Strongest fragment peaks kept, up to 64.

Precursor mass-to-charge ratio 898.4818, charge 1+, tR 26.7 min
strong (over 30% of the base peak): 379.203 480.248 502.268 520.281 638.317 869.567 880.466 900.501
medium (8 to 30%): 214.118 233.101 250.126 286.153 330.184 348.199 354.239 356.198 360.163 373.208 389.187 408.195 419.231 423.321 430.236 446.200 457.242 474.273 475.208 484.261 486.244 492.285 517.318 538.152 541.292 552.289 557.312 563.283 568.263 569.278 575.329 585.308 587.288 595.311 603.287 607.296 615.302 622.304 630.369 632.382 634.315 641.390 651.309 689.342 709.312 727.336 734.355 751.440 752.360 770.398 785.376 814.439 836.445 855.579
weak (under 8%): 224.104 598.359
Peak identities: {"379.20": "y3+ +MTK", "480.25": "y4+ +T", "638.32": "y6+ +SA", "785.38": "y7+ +F", "348.20": "b3+ +LFS", "419.23": "b4+ +A", "520.28": "b5+ +T", "651.31": "b6+ +M", "752.36": "b7+ +T", "502.27": "b5-H2O+", "734.36": "b7-H2O+", "492.29": "a5+", "880.47": "p-H2O+"}
Sequence: LFSATMTK
Match probability: 0.99
Competing matches: none found
Elemental formula: C40H67N9O12S
Monoisotopic mass: 897.4630 Da
Backbone bonds with an ion: 7 of 7
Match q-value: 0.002
Source protein: Probable ATP-dependent RNA helicase DDX47 (DDX47, Q9H0S4)
Position in protein: 203-210
Precursor neutral mass: 897.475 Da
Stretches of unproven order: none

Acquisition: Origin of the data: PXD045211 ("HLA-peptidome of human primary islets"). The sample material stems from Homo sapiens. Sample conditions: material: pancreatic islets; clinical group: non-diabetic donor; treatment: none (untreated); extract: HLA class I-bound peptides (W6/32 immunoprecipitation). No protease digestion was performed before the peptides were measured. Analysis was carried out on timsTOF SCP.